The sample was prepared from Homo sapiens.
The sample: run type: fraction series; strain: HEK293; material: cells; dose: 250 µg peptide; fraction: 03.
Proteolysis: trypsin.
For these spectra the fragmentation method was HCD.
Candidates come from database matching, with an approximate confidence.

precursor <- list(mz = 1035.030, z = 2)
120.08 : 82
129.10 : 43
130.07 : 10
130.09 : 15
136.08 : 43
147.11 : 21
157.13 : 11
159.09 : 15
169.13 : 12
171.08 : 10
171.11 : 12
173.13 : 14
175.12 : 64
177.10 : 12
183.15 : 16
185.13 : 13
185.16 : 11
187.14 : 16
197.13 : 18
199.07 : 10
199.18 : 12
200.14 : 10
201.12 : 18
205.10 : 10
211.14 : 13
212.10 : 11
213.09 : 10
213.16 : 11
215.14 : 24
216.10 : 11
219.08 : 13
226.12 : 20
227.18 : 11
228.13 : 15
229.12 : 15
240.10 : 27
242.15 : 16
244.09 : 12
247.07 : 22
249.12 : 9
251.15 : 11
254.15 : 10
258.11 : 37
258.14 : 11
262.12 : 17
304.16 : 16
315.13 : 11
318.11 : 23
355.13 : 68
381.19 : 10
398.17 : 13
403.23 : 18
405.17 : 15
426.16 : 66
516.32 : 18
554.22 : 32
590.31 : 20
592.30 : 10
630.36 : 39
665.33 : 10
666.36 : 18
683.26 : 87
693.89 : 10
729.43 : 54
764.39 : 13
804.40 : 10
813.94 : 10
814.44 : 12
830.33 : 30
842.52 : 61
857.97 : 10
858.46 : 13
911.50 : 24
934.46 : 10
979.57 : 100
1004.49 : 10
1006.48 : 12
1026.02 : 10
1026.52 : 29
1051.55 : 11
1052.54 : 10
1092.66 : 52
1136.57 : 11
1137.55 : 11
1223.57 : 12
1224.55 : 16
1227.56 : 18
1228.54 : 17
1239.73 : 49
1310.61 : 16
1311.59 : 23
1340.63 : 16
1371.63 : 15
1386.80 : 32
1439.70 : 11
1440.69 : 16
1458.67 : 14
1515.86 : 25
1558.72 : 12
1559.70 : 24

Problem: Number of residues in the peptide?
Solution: Length: 17 residues.

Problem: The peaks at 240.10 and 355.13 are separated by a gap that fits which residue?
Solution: Gap of 115.03 observed, consistent with residue mass 115.03 for aspartate (D).

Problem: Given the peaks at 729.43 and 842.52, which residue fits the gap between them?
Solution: Gap of 113.09 observed, consistent with residue mass 113.08 for leucine or isoleucine (L/I).

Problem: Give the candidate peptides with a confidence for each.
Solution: [Gln->pyro-Glu]-QQDAQEFFLHLVNLVER
Confidence: 0.99
Close rivals: n/a

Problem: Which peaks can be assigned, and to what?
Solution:
| m/z | ion |
|---|---|
| 120.08 | imm(F) |
| 175.12 | y1+ |
| 185.16 | internal LV-CO |
| 200.14 | internal NL-CO |
| 201.12 | internal VE-CO |
| 212.10 | a2+ |
| 213.16 | internal LV |
| 216.10 | internal QD-CO |
| 228.13 | internal NL |
| 229.12 | internal VE |
| 240.10 | b2+ |
| 244.09 | internal QD |
| 251.15 | internal LH |
| 258.11 | internal QE |
| 304.16 | y2+ |
| 315.13 | internal QDA |
| 355.13 | b3+ |
| 398.17 | a4+ |
| 403.23 | y3+ |
| 426.16 | b4+ |
| 516.32 | y4+ |
| 554.22 | b5+ |
| 630.36 | y5+ |
| 683.26 | b6+ |
| 693.89 | y11++ |
| 729.43 | y6+ |
| 813.94 | y13-NH3++ |
| 814.44 | y13-NH3++ iso1 |
| 830.33 | b7+ |
| 842.52 | y7+ |
| 857.97 | y14++ |
| 979.57 | y8+ |
| 1026.02 | p-H2O++ |
| 1026.52 | p-NH3++ |
| 1092.66 | y9+ |
| 1227.56 | b10+ |
| 1239.73 | y10+ |
| 1340.63 | b11+ |
| 1386.80 | y11+ |
| 1439.70 | b12+ |
| 1440.69 | b12+ iso1 |
| 1515.86 | y12+ |

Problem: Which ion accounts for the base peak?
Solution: The ion y8+ gives the peak at m/z 979.57; it corresponds to the last 8 residues (HLVNLVER), charge 1+.